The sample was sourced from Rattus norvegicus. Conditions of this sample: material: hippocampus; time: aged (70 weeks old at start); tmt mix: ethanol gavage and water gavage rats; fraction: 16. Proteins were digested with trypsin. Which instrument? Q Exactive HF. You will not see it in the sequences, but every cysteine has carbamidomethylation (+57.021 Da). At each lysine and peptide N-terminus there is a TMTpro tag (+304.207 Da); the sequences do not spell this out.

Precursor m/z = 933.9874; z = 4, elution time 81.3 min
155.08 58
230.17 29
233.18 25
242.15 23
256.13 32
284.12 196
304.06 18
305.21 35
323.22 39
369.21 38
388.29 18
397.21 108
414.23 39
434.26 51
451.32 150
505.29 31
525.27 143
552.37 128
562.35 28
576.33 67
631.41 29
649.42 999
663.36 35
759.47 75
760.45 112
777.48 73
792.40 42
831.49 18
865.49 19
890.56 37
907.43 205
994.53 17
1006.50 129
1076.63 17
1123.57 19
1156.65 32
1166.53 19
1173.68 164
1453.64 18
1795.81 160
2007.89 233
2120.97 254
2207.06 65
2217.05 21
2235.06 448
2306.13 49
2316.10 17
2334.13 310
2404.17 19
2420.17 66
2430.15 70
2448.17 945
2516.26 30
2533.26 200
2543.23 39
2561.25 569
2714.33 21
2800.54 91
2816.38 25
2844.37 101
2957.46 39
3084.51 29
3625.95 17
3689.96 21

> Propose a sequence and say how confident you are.
EAASEDVCSAEEGRPDLLVNLPGELQPTK (near certain, 99%)

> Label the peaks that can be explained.
649.42 -> y3+; 2120.97 -> b17+; 2007.89 -> b16+; 907.43 -> b6+; 284.12 -> int(PGE); 1173.68 -> y8+; 1795.81 -> b14+; 451.32 -> y1+; 525.27 -> int(PGELQ); 1006.50 -> b7+; 552.37 -> y2+; 760.45 -> y4-NH3+; 397.21 -> int(LPGE); 759.47 -> y4-H2O+; 777.48 -> y4+; 2430.15 -> b20-NH3+; 576.33 -> b3+; 155.08 -> int(PG); 434.26 -> b1+; 792.40 -> b5+; 2543.23 -> b21-NH3+; 890.56 -> y5+; 305.21 -> intact tag; 663.36 -> b4+; 1156.65 -> y8-NH3+; 505.29 -> b2+; 3084.51 -> b26+; 631.41 -> y3-H2O+; 242.15 -> int(LQ); 2714.33 -> b23+; 2217.05 -> b18-NH3+; 1166.53 -> b8+; 1453.64 -> b11+; 1076.63 -> y7+; 2316.10 -> b19-NH3+

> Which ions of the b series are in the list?
b1, b2, b3, b4, b5, b6, b7, b8, b11, b14, b16, b17, b23 and b26.

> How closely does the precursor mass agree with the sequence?
We calculate m/z 933.9866, so the error is +0.9 ppm.

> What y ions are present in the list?
y1, y2, y3, y4, y5, y7 and y8.